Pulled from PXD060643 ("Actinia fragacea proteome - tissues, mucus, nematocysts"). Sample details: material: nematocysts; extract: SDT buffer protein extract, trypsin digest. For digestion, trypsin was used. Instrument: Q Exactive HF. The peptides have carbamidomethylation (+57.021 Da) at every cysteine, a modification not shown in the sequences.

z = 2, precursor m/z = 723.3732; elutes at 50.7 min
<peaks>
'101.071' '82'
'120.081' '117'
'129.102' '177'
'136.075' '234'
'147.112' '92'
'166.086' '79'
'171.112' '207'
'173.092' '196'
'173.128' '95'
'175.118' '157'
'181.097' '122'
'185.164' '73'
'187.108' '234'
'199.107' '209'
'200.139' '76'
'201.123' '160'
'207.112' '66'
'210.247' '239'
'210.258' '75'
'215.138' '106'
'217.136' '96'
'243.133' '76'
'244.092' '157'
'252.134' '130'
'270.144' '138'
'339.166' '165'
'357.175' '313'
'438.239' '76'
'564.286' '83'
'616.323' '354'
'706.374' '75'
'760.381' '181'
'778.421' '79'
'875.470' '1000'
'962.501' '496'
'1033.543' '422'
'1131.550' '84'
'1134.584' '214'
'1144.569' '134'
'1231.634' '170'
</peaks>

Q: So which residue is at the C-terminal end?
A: Arginine, written R.

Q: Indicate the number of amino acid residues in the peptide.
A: A total of 14 residues.

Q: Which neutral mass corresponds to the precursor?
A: Using (m/z − 1.00728) × 2, the mass is 1444.732 Da.

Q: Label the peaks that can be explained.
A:
  175.118 y_1 +R
  564.286 y_5
  778.421 y_7 +TL
  875.470 y_8 +P
  438.239 y_8²⁺
  962.501 y_9 +S
  1033.543 y_10 +A
  1134.584 y_11 +T
  1231.634 y_12 +P
  616.323 y_12²⁺
  187.108 a_2
  171.112 internal PT-CO
  173.092 internal TA
  181.097 internal PT-H2O
  199.107 internal PT
  215.138 internal TL
  252.134 internal PTA-H2O
  270.144 internal PTA
  357.175 internal PTAS
  120.081 immonium F

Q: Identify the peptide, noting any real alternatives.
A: DVPTASPTLFAGNR - 99%

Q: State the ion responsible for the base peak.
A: The peak at m/z 875.470 belongs to y_8, i.e. the last 8 residues (PTLFAGNR), charge 1+.

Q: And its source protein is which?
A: von Willebrand factor A domain-containing protein 5A-like (LOC116306255, A0A6P8IY95, Actinia tenebrosa), residues 477 to 490.

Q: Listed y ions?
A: y1, y5, y7, y8, y9, y10, y11 and y12.

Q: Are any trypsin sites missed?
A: None were missed.